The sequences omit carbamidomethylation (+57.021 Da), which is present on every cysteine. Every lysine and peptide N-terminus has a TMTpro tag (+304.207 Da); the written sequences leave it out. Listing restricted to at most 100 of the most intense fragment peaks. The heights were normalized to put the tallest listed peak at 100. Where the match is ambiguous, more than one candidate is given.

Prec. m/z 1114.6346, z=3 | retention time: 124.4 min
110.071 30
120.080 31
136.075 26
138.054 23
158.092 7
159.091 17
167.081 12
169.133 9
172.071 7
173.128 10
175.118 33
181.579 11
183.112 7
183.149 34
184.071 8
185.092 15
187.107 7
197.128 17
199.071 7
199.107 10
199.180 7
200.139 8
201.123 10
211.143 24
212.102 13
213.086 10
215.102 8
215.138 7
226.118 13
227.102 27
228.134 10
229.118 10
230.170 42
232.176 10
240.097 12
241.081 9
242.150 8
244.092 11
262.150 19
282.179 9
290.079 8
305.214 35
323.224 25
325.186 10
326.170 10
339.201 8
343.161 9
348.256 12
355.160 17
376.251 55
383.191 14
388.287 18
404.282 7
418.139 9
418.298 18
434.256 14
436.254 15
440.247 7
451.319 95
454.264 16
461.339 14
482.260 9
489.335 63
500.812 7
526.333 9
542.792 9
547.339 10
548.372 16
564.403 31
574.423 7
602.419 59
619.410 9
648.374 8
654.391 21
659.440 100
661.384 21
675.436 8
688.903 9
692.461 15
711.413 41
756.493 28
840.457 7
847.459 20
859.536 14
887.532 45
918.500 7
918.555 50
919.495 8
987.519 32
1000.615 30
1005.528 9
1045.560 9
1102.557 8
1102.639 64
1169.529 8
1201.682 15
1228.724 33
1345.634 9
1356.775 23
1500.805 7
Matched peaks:
451.32	y1
564.40	y2
692.46	y3
918.56	y5
1102.64	y7
376.25	b1
489.34	b2
602.42	b3
659.44	b4
756.49	b5
887.53	b6
1000.62	b7
1228.72	b9
1356.78	b10
675.44	y3-17
348.26	a1
461.34	a2
574.42	a3
859.54	a6
326.17	internal PLD
339.20	internal QPL
355.16	internal PEQ
383.19	internal PLDG
482.26	internal PLDGV
305.21	intact tag
Suggested sequence: AILGPMLLDQPLDGVTTSLPSPEQLK, 99%
Modified residues: only the fixed ones; Error: +0.2 ppm; Matched intensity: 45%; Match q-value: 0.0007; From protein: 1-phosphatidylinositol 4,5-bisphosphate phosphodiesterase delta-1 (Plcd1, Q8R3B1); Residues: 407-432; Neutral mass: 3340.882 Da; Order not shown by the fragments: L8-D9, P11-L19, P20-S21, P22-E23

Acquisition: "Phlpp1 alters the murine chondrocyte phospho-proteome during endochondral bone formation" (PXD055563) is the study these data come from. Source organism: Mus musculus. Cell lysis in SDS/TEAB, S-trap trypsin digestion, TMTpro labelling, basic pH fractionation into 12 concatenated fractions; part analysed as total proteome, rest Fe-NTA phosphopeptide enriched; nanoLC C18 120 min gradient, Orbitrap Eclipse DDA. Sample details: material: chondrocytes; extract: total protein (unenriched); fraction: 01. Digestion enzyme: trypsin.